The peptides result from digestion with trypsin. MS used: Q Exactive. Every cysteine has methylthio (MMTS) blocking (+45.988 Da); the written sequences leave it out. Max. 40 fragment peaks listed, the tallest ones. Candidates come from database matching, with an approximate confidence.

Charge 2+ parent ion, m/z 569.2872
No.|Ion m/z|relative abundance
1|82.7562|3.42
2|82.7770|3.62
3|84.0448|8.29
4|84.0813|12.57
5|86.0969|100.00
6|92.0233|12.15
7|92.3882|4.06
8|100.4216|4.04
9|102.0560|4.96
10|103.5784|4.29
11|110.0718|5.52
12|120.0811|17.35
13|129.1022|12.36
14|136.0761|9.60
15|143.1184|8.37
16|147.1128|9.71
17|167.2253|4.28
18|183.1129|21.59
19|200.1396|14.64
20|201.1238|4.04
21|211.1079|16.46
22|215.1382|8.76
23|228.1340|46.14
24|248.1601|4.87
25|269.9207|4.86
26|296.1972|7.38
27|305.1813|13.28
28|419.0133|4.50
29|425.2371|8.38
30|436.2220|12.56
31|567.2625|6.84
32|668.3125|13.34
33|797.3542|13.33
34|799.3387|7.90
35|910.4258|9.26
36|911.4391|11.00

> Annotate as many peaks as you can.
147.1128,y1 +K
248.1601,y2 +T
305.1813,y3 +G
436.2220,y4 +M
567.2625,y5 +M
668.3125,y6 +T
797.3542,y7 +E
228.1340,b2 +LN
129.1022,y1-H2O
211.1079,b2-NH3
200.1396,a2
84.0448,immonium E-H2O
84.0813,immonium K-NH3
86.0969,immonium L/I
102.0560,immonium E

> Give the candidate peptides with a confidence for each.
LNLETMMGTK
Match confidence: 0.99

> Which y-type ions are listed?
y1, y2, y3, y4, y5, y6 and y7.

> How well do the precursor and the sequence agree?
Theoretical m/z 569.2858; mass error +2.5 ppm.